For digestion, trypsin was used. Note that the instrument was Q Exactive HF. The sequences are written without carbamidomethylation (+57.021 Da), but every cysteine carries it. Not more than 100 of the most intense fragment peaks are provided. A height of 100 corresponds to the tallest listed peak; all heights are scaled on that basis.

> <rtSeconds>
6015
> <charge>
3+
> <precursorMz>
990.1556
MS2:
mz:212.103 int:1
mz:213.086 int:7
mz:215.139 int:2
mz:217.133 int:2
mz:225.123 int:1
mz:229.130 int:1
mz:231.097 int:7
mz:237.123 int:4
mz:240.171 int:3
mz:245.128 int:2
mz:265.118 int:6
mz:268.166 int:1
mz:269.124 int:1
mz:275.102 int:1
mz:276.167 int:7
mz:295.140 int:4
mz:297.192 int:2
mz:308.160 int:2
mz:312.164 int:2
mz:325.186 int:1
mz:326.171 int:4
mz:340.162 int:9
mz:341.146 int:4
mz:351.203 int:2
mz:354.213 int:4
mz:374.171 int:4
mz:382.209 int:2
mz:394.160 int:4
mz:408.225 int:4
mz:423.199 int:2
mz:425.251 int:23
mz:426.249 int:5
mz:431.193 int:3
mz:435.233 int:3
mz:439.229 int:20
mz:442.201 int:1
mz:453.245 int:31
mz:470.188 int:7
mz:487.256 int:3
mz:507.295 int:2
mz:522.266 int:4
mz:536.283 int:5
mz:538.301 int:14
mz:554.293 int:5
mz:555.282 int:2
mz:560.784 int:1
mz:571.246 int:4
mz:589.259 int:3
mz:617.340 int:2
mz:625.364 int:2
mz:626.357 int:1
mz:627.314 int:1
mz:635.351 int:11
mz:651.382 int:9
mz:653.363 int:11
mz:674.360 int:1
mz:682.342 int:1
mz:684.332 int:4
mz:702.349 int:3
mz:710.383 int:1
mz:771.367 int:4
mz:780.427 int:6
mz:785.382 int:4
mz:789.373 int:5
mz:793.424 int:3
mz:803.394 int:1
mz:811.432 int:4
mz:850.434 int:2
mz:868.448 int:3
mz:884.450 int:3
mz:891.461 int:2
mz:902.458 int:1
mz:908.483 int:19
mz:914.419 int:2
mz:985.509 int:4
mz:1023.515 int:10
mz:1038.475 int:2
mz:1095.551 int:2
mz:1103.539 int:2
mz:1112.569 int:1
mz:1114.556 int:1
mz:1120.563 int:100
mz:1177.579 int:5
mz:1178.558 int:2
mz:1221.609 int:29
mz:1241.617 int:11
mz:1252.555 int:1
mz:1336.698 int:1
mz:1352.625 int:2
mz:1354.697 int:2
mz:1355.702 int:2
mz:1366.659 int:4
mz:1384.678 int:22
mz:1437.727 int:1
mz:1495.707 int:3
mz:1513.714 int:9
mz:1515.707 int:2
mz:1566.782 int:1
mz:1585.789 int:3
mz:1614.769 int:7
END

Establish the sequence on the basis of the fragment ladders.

In neutral form, the 3+ precursor at m/z 990.1556 has a mass of 2967.445 Da.

Beginning at water plus a proton (19.018), read the y ions from the C-terminus:
y2 276.167: +257.149 = perhaps E + K, or R + T (order unknown)
y3 439.229: +163.062 = Y
y4 538.301: +99.072 = V
y5 651.382: +113.081 = L/I
y6 780.427: +129.045 = E
y7 908.483: +128.056 = Q
y8 1023.515: +115.032 = D
y9 1120.563: +97.048 = P
y10 1221.609: +101.046 = T
y11 1384.678: +163.069 = Y
y12 1513.714: +129.036 = E
y13 1614.769: +101.055 = T
Beyond the last y ion, up to the whole peptide (MH+): 1353.68 = a gap (residues unknown)

b ladder, read from the N-terminal end, beginning with a proton (1.007):
b? 340.162: +339.155 = a gap (residues unknown)
b? 453.245: +113.083 = L/I
b? 554.293: +101.048 = T
b? 653.363: +99.070 = V
b? 710.383: +57.020 = G
b? 811.432: +101.049 = T
b? 868.448: +57.016 = G
b? 1112.569: +244.121 = perhaps F + P, or L/I + M (order unknown)
b? 1241.617: +129.048 = E
b? 1354.697: +113.080 = L/I

Putting the steps together: (339.155 Da)LTVGTG(244.121 Da)ELTEYTPDQELVY(257.149 Da). This is not a full sequence. Mass does not tell L from I, so L stands for either.

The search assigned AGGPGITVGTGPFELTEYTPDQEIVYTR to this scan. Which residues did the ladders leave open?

339.155 = AGGPG (calculated 339.154)
244.121 = PF (calculated 244.121)
257.149 = TR (calculated 257.149)
Calculated mass 2967.450 Da; observed 2967.445 Da.

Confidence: very high
Fragment ions: 212.103 (int. GGP) | 213.086 (int. PD) | 215.139 (int. IT) | 217.133 (int. PF-CO) | 231.097 (int. TE) | 237.123 (int. YT-CO) | 245.128 (int. PF) | 265.118 (int. YT) | 268.166 (int. PGI) | 269.124 (int. GGPG) | 276.167 (y2) | 312.164 (a5) | 325.186 (int. GPGI) | 340.162 (b5) | 341.146 (int. PDQ) | 374.171 (int. PFE) | 394.160 (int. TEY) | 425.251 (a6) | 431.193 (int. GPFE) | 435.233 (b6-H2O) | 439.229 (y3) | 453.245 (b6) | 470.188 (int. PDQE) | 487.256 (int. PFEL) | 536.283 (b7-H2O) | 538.301 (y4) | 554.293 (b7) | 560.784 (y9++) | 625.364 (a8) | 635.351 (b8-H2O) | 651.382 (y5) | 653.363 (b8) | 682.342 (int. PDQEIV) | 684.332 (y11-NH3++) | 710.383 (b9) | 780.427 (y6) | 793.424 (b10-H2O) | 811.432 (b10) | 850.434 (b11-H2O) | 868.448 (b11) | 891.461 (y7-NH3) | 908.483 (y7) | 1023.515 (y8) | 1103.539 (y9-NH3) | 1112.569 (b13) | 1120.563 (y9) | 1221.609 (y10) | 1241.617 (b14) | 1336.698 (b15-H2O) | 1354.697 (b15) | 1355.702 (b15 M+1) | 1366.659 (y11-H2O) | 1384.678 (y11) | 1437.727 (b16-H2O) | 1495.707 (y12-H2O) | 1513.714 (y12) | 1566.782 (b17-H2O) | 1614.769 (y13)